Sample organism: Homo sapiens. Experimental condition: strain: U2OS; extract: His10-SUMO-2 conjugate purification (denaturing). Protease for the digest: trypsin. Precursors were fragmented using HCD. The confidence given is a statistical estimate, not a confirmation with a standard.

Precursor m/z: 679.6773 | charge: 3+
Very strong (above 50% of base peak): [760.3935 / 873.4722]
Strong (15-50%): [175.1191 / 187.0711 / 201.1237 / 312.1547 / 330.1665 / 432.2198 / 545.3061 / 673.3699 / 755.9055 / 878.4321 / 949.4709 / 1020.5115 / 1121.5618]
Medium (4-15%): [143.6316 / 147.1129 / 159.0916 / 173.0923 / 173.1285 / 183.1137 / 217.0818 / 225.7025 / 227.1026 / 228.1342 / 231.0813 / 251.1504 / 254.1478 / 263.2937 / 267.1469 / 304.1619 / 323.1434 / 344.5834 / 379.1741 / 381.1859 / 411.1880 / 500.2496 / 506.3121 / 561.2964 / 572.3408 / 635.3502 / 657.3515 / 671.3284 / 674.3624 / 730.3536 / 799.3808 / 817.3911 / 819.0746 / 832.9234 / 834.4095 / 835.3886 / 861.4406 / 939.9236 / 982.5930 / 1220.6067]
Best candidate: LSELSASEVTM(+15.99)LSQLQER (0.99)
PTMs: oxidation on M11
Chemical formula: C84H145N23O33S
Error: +0.2 ppm
Share of listed intensity explained: 58%
Measured neutral mass: 2036.010 Da
Order not fixed by the main ion series: L1-S2, L4-E8
Assignments: 173.1285 a(2), 175.1191 y(1), 183.1137 b(2)-H2O, 201.1237 b(2), 217.0818 internal SE, 304.1619 y(2), 312.1547 b(3)-H2O, 330.1665 b(3), 432.2198 y(3), 545.3061 y(4), 673.3699 y(5), 760.3935 y(6), 799.3808 b(8)-H2O, 817.3911 b(8), 873.4722 y(7), 1020.5115 y(8), 1121.5618 y(9)